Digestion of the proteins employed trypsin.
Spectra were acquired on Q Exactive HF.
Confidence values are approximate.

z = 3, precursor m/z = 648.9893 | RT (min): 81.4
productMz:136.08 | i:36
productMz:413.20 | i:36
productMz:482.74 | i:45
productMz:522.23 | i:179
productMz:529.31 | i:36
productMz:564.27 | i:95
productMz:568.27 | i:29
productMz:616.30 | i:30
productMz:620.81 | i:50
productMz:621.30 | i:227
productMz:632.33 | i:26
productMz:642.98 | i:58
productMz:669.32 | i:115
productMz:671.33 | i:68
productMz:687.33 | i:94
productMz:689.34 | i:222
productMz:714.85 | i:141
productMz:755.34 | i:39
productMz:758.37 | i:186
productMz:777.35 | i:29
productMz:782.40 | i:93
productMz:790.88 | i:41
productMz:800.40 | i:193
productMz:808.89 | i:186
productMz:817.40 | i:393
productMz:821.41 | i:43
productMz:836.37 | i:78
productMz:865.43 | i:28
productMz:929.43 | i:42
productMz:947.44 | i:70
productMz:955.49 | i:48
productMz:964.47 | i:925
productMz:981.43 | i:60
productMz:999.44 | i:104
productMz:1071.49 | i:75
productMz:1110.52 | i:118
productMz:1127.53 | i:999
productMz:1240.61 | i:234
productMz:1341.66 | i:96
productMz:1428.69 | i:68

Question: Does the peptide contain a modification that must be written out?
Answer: Modified: yes (carbamidomethylation on C12).

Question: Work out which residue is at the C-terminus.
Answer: K, that is, lysine.

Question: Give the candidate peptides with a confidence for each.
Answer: QSLTSSTLYFQC(+57.02)RPEK [0.99]

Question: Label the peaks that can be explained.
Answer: 529.31: y4, 689.34: y5, 817.40: y6, 964.47: y7, 482.74: y7^2+, 1127.53: y8, 564.27: y8^2+, 1240.61: y9, 620.81: y9^2+, 1341.66: y10, 671.33: y10^2+, 1428.69: y11, 714.85: y11^2+, 758.37: y12^2+, 808.89: y13^2+, 865.43: y14^2+, 947.44: y7-17, 1110.52: y8-17, 413.20: b4-17, 687.33: b7-18, 642.98: prec-18^3+, 136.08: immonium Y

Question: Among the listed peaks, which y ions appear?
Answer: y4, y5, y6, y7, y8, y9, y10, y11, y12, y13 and y14.